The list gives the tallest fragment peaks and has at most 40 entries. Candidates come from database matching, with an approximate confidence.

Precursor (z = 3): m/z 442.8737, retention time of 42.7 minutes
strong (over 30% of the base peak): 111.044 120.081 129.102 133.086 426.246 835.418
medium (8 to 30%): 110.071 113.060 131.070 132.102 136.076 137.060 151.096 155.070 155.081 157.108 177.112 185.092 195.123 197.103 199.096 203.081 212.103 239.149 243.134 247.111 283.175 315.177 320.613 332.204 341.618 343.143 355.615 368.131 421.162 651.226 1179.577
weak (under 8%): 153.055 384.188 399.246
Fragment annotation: 110.071 -> immonium H | 120.081 -> immonium F | 247.111 -> y2 | 343.143 -> y4-H2O | 835.418 -> b8
Peptide: KPHNPGFGMGGPM
Assignment confidence: 0.60
Neutral mass: 1325.599 Da

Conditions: Source organism: Homo sapiens. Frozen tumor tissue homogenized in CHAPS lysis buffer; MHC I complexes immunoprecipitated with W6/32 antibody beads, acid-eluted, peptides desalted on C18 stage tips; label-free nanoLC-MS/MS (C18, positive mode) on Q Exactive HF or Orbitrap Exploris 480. Sample details: material: lung tumor tissue; clinical group: non-small cell lung carcinoma; extract: MHC class I immunoprecipitation (W6/32), eluted peptides. Prep note: protease digestion skipped.